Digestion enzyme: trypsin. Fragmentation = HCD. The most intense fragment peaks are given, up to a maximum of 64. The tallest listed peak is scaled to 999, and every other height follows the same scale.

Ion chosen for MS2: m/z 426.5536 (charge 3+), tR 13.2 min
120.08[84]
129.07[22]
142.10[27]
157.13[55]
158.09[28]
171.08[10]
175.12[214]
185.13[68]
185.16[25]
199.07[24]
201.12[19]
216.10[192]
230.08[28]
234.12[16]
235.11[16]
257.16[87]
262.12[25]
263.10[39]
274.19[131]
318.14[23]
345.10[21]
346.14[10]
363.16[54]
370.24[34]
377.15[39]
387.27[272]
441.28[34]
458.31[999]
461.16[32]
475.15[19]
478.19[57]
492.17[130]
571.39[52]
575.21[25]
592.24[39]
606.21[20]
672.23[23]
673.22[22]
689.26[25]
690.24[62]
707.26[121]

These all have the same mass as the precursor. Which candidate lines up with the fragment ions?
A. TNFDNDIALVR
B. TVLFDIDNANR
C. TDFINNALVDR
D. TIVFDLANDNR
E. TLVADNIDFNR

Answer: A, TNFDNDIALVR. The matched b and y ions number 10 for A, 2 for B, 1 for C, 1 for D and 1 for E.

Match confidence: secure, 99%
Labelled peaks: immonium F 120.08, IA-CO internal 157.13, y1-NH3 158.09, y1 175.12, IA internal 185.13, b2-NH3 199.07, b2 216.10, DN internal 230.08, NF-CO internal 234.12, FD-CO internal 235.11, y2-NH3 257.16, NF internal 262.12, FD internal 263.10, y2 274.19, DND internal 345.10, b3-NH3 346.14, b3 363.16, y3-NH3 370.24, NFD internal 377.15, y3 387.27, y4-NH3 441.28, y4 458.31, b4-NH3 461.16, b4 478.19, FDND internal 492.17, y5 571.39, b5-NH3 575.21, b5 592.24, b6-H2O 689.26, b6-NH3 690.24, b6 707.26